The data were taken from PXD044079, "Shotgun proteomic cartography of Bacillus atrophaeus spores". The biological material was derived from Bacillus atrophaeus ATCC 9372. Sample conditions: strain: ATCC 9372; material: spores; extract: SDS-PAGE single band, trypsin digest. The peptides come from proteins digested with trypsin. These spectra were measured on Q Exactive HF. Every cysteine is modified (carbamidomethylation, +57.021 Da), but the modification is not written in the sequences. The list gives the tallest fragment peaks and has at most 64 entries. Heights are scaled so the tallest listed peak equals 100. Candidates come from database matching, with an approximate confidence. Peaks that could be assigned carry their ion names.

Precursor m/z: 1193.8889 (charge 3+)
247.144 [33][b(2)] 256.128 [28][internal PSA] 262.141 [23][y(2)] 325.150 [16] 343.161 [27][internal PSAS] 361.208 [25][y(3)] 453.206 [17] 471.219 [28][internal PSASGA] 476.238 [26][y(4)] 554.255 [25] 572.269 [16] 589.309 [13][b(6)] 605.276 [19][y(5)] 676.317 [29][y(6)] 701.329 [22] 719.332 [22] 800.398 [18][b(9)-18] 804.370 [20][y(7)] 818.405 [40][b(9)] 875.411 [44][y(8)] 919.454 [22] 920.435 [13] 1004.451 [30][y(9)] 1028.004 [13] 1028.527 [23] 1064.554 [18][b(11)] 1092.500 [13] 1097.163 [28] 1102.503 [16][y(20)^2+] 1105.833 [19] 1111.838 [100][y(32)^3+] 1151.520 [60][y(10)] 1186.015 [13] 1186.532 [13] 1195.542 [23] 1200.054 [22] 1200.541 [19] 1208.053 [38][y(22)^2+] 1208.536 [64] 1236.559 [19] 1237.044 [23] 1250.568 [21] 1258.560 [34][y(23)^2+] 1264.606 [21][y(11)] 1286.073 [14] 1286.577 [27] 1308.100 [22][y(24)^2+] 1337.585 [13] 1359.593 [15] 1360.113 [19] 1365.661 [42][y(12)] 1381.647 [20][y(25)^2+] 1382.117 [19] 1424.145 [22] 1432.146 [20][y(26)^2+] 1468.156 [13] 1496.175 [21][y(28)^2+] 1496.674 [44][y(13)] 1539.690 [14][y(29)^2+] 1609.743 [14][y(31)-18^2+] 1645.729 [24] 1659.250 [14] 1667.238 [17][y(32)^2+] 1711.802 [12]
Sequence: FVPSASGATFVTPNPATGETLMTLFEAQAEDVDK, carrying a calcium ion in place of two protons (+37.947 Da) at an undetermined site
Match confidence: 0.90
Organism: Bacillus atrophaeus